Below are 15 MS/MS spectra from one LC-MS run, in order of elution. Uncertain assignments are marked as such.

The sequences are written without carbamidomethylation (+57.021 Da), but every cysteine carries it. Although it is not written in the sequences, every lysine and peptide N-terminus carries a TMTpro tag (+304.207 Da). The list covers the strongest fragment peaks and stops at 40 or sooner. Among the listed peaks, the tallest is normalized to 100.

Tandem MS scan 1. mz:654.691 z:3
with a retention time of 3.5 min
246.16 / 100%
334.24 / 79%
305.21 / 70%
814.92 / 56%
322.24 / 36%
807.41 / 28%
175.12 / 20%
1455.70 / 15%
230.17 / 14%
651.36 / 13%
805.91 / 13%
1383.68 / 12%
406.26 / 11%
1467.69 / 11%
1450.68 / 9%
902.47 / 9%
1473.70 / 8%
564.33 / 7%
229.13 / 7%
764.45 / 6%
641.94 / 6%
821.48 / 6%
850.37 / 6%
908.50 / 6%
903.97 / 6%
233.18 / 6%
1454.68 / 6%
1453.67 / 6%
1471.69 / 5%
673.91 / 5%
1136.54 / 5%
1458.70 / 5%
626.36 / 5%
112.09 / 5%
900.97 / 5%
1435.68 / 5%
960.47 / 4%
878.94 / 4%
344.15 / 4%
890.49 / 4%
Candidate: WQSEQARALRGEAR - tentative, 60%
Annotated peaks: y2 at 246.16, cleaved tag at 305.21, y1 at 175.12, y10++ at 564.33, y2-NH3 at 229.13, imm. R-NH3 at 112.09

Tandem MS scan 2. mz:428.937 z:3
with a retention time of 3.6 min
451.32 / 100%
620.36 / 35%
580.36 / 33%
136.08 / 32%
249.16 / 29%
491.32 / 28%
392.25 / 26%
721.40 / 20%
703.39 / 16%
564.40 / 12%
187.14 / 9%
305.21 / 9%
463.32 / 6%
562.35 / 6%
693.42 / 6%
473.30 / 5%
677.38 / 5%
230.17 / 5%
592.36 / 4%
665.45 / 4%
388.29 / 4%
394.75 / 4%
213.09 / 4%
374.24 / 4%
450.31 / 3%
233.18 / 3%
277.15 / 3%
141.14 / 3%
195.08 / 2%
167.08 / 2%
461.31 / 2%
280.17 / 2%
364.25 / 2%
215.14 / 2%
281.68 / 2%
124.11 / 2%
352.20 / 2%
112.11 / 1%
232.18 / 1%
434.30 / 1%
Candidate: none found

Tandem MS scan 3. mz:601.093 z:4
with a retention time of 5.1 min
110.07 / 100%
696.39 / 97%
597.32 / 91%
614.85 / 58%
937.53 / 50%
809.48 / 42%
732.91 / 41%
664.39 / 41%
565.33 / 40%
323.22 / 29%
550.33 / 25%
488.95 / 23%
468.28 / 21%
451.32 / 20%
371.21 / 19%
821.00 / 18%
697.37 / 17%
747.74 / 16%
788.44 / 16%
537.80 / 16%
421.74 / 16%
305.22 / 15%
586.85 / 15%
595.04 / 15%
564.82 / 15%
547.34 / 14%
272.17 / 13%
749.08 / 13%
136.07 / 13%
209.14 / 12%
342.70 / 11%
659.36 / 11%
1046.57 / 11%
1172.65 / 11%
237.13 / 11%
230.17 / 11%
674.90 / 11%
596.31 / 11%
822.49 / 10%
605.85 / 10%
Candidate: LEHGTLFDDKGEK - fair, 70%
Annotated peaks: imm. H at 110.07, y1 at 451.32, b4++ at 371.21, b5++ at 421.74, b2 at 547.34, b3++ at 342.70

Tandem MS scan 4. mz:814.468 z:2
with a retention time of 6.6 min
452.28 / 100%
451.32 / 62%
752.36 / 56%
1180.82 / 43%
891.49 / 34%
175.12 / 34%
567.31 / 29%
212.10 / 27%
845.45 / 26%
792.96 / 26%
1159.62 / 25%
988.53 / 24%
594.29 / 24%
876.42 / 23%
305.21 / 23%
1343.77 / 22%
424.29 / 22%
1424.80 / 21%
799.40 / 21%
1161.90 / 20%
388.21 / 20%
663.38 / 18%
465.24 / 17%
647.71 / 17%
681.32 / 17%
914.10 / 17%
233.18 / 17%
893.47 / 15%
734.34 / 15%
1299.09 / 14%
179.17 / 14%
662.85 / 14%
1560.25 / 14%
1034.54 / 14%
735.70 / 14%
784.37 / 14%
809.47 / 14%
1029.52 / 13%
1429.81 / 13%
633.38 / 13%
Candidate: none found

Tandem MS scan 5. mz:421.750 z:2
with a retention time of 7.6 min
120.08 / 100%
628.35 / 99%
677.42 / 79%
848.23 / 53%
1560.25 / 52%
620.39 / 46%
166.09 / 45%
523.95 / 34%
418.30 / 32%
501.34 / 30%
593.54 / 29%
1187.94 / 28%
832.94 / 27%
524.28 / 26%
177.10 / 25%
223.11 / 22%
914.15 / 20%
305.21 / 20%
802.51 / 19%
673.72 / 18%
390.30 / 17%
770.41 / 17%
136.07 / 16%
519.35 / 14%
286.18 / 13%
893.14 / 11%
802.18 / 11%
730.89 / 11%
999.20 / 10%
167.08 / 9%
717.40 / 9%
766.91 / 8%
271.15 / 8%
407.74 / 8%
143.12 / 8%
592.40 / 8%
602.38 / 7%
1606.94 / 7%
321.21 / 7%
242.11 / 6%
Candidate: unidentified

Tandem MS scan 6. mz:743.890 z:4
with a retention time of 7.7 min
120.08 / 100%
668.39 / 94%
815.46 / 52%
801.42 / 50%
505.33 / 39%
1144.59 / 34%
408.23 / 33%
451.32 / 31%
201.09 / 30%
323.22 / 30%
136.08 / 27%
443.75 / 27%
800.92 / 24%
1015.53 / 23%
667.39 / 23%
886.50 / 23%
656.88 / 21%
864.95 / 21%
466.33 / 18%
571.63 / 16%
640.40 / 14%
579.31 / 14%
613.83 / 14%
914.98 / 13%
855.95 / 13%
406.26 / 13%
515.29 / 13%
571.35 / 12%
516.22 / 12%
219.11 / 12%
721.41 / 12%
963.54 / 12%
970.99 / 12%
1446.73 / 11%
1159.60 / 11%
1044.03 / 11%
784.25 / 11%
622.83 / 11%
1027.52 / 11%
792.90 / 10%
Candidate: YIHPQNNSICCTKCHK - speculative, 25%
Annotated peaks: b4 at 815.46, y7++ at 801.42, b4++ at 408.23, y1 at 451.32, imm. Y at 136.08, y11++ at 1015.53, y2-NH3 at 571.35, y6++ at 721.41, y7-NH3++ at 792.90

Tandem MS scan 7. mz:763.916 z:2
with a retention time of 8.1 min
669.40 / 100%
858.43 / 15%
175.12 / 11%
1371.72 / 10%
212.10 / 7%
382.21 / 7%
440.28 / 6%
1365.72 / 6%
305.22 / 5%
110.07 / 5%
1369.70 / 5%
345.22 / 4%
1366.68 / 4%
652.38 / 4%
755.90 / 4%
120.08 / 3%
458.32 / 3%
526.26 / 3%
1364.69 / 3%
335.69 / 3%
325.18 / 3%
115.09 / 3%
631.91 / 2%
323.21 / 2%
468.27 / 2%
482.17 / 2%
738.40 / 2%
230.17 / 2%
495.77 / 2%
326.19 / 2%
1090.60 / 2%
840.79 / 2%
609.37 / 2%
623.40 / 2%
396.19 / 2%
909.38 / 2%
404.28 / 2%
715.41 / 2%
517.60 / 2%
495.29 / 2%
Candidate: YQFDPNLGIR - fair, 70%
Annotated peaks: y6 at 669.40, b4 at 858.43, y1 at 175.12, internal-PN at 212.10, internal-PNLG at 382.21, a1 at 440.28, cleaved tag at 305.22, y3 at 345.22, y6-NH3 at 652.38, imm. F at 120.08, internal-PNL at 325.18, b1 at 468.27, a3 at 715.41, internal-PNLGI at 495.29

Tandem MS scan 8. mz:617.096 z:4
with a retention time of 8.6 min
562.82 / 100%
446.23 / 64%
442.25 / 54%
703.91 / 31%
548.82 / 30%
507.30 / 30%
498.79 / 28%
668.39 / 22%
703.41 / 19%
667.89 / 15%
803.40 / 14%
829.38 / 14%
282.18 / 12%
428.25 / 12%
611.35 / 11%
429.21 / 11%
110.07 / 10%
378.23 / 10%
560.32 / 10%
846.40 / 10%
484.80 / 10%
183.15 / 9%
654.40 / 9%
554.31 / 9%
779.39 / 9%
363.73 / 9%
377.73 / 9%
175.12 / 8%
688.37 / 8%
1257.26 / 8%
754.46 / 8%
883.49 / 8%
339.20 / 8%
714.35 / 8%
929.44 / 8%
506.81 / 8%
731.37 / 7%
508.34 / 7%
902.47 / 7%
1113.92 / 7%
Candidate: GKMSAEEQLERM[Oxidation]K - fair, 80%
Annotated peaks: y6++ at 562.82, y4++ at 442.25, y5++ at 498.79, y6-NH3++ at 554.31, y3++ at 377.73, y4 at 883.49, b4++ at 506.81

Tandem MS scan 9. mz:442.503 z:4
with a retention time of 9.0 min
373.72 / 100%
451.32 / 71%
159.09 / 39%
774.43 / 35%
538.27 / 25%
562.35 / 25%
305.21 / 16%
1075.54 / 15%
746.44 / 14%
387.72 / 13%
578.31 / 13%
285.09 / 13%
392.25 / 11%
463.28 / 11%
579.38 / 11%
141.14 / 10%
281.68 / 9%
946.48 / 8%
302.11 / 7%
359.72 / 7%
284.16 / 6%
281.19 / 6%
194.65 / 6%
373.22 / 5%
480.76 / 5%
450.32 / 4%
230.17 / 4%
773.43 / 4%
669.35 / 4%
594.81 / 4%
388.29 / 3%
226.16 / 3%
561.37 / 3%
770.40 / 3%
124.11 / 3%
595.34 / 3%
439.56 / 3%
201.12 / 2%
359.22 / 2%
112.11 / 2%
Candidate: SFSFSTNLQK - fair, 80%
Annotated peaks: y1 at 451.32, y2-NH3 at 562.35, cleaved tag at 305.21, b7 at 1075.54, b1 at 392.25, y2 at 579.38, y2-NH3++ at 281.68, y1++ at 226.16, y2-H2O at 561.37

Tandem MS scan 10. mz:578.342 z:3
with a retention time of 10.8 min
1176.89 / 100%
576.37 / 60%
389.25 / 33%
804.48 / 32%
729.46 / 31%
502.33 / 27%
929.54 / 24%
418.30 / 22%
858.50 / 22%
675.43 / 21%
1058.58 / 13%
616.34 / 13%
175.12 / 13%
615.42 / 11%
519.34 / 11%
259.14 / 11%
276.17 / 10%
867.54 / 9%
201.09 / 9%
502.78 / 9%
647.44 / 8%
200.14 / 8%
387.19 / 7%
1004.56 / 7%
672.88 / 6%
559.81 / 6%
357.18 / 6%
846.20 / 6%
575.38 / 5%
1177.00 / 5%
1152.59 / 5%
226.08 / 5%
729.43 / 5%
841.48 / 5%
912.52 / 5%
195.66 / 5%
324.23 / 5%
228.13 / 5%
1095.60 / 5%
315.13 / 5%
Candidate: LTVGRRSSPAQTR - fair, 65%
Annotated peaks: b1 at 418.30, b4 at 675.43, y9 at 1058.58, y1 at 175.12, b2 at 519.34, y2-NH3 at 259.14, y2 at 276.17, a4 at 647.44, b11++ at 729.43

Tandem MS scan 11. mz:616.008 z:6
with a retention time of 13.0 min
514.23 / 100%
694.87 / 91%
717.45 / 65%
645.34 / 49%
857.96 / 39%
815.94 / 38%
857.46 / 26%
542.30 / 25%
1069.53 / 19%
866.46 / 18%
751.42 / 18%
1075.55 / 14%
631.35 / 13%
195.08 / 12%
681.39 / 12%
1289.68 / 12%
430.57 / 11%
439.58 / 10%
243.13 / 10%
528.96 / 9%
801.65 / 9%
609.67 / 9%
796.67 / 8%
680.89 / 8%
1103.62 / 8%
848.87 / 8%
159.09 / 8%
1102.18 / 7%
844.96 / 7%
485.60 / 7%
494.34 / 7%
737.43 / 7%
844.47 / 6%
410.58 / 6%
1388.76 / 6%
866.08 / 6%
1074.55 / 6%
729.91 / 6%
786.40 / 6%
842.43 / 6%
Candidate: no reliable match

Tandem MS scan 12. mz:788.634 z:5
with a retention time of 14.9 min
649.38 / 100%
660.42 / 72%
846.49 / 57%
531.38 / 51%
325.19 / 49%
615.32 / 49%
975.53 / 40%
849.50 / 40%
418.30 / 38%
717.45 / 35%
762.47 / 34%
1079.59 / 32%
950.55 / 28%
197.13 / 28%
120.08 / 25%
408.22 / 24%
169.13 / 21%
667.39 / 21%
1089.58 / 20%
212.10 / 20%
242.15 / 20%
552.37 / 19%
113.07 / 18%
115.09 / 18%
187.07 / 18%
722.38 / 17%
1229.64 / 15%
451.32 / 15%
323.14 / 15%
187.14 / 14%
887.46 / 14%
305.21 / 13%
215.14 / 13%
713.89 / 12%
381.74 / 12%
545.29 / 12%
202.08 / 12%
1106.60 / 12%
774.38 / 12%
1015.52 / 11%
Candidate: none found

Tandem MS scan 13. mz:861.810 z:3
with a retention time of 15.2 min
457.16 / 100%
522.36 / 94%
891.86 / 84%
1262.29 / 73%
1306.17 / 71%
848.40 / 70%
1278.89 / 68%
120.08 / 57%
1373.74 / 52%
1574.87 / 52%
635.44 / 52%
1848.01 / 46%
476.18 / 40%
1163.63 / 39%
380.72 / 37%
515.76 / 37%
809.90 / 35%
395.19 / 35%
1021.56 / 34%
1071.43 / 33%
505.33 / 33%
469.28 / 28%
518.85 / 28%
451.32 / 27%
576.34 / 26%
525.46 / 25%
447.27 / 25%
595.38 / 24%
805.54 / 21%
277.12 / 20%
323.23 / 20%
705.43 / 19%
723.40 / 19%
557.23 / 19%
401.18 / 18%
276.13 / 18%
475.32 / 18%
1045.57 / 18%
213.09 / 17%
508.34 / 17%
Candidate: SPSFPLEPDDEVFLAIAK - fair, 70%
Annotated peaks: y2 at 522.36, imm. F at 120.08, y3 at 635.44, y2-NH3 at 505.33, y1 at 451.32, b3 at 576.34, b4 at 723.40

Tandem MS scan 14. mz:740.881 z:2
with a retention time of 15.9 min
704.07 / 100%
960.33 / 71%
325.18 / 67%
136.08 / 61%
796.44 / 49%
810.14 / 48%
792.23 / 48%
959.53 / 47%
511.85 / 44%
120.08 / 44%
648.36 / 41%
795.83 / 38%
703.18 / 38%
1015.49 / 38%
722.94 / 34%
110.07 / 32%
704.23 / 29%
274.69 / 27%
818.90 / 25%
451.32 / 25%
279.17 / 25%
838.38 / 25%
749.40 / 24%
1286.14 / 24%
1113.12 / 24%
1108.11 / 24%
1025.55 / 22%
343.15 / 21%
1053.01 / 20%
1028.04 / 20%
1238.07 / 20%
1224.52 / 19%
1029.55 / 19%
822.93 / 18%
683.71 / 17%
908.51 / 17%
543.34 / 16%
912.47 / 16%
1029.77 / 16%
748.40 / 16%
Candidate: no peptide assigned

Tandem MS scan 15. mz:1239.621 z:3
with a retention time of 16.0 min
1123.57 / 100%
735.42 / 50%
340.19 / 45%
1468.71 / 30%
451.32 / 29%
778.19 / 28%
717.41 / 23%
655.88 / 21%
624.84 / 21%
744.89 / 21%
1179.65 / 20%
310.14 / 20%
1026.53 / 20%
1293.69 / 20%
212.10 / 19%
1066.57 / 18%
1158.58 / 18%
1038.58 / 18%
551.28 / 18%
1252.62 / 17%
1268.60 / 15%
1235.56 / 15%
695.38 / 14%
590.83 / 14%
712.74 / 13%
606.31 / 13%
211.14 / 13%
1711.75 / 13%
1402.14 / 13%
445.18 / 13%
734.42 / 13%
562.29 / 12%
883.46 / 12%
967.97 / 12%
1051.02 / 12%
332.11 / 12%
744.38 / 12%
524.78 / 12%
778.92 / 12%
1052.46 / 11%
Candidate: unidentified

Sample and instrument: Biological source: Homo sapiens. Digestion of the proteins employed trypsin. Tandem mass spectra were obtained on Orbitrap Astral by means of HCD fragmentation.